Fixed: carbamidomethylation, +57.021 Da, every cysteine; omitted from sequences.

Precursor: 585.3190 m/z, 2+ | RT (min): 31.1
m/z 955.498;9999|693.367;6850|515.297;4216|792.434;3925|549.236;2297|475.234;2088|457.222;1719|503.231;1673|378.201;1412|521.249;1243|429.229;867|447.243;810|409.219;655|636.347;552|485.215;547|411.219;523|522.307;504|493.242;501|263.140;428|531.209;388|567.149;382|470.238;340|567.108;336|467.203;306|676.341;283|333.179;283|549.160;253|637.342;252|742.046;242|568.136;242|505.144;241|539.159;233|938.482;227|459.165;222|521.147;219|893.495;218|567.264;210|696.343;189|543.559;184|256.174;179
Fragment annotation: 409.219 -> y3 +SFR, 522.307 -> y4 +L, 636.347 -> y5 +N, 693.367 -> y6 +G, 792.434 -> y7 +V, 955.498 -> y8 +Y, 378.201 -> b3 +TIY, 676.341 -> y6-NH3, 263.140 -> internal YV
Putative peptide: TIYVGNLSFR
Posterior probability: 99%
Mods: none
Chemical formula: C54H84N14O15
Precursor error: -0.5 ppm
Explained intensity: 53%
Cleavages seen: 6 of 9
Neutral mass: 1168.623 Da

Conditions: The digesting enzyme was trypsin. The spectra were recorded on Orbitrap Exploris 480.